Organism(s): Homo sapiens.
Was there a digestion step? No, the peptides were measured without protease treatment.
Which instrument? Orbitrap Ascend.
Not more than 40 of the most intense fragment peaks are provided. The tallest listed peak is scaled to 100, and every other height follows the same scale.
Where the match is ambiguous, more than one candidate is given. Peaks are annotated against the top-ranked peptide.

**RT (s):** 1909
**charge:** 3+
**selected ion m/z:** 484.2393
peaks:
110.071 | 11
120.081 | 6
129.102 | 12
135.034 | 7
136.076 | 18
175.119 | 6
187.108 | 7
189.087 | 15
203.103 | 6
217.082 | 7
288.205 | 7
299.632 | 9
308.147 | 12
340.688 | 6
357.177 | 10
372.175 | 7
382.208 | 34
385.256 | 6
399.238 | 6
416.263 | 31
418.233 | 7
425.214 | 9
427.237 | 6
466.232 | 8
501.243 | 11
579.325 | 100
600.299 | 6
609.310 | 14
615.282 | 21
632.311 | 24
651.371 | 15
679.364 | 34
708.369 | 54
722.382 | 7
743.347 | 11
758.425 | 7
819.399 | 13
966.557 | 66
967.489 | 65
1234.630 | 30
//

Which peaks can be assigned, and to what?
288.205 (y2 +RL), 416.263 (y3 +Q), 579.325 (y4 +Y), 708.369 (y5 +E), 1234.630 (y9), 217.082 (b2 +SE), 501.243 (b4 +RQ), 615.282 (b5 +N), 308.147 (b5^2+), 743.347 (b6 +Q), 372.175 (b6^2+), 399.238 (y3-NH3), 819.399 (y6-NH3), 609.310 (y9-NH3^2+), 299.632 (b5-NH3^2+), 189.087 (a2), 136.076 (immonium Y)

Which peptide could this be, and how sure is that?
SERQNQEYQRL 99%

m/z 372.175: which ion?
The ion observed at m/z 372.175 is b6^2+. It represents the first 6 residues (SERQNQ), charge 2+.